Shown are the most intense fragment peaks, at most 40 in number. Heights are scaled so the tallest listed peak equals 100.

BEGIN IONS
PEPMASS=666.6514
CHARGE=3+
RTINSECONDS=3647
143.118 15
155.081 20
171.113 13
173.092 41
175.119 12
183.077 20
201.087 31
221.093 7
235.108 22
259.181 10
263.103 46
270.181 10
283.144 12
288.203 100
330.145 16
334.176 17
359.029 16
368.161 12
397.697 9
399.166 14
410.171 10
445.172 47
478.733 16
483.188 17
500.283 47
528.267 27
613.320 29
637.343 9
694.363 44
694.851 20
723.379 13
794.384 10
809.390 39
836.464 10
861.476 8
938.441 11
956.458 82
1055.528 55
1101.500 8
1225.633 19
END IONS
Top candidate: EAFDFYGIVFDGHPDLR
Confidence: high, 99%
Monoisotopic mass: 1996.9319 Da
Mass error: +0.2 ppm
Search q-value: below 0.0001
Precursor neutral mass: 1996.932 Da
What each peak is:
- 143.118: int GI-CO
- 171.113: int GI
- 173.092: a2
- 175.119: y1
- 183.077: b2-H2O
- 201.087: b2
- 221.093: int YG
- 235.108: int FD-CO
- 263.103: int FD
- 270.181: int GIV
- 288.203: y2
- 330.145: b3-H2O
- 334.176: int YGI
- 368.161: int FYG
- 410.171: int FDF
- 445.172: b4-H2O
- 478.733: y8 2+
- 483.188: int DFYG
- 500.283: y4
- 528.267: y9 2+
- 613.320: y11 2+
- 637.343: y5
- 694.363: y6
- 694.851: y12 2+
- 809.390: y7
- 938.441: y8-H2O
- 956.458: y8
- 1055.528: y9
- 1225.633: y11

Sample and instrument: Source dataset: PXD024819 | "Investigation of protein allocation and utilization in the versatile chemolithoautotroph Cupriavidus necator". Sample organism: Cupriavidus necator H16. The study asks how the chemolithoautotroph Cupriavidus necator H16 allocates its proteome across growth conditions. Cells were grown in chemostats limited by fructose, formate, succinate or ammonium, with the dilution (growth) rate raised stepwise from 0.05 to 0.25 per hour. Steady-state proteomes were quantified label-free and used to constrain a resource balance analysis model. Recorded for this sample: strain: H16 (DSM 428); genome: GCA_000009285.2; material: whole cells; setting: chemostat steady state; medium: minimal medium, ammonium limitation (fructose carbon source); dilution rate: 0.20 per hour. The proteins had been digested by trypsin. Precursors were fragmented using HCD; instrument: Q Exactive HF.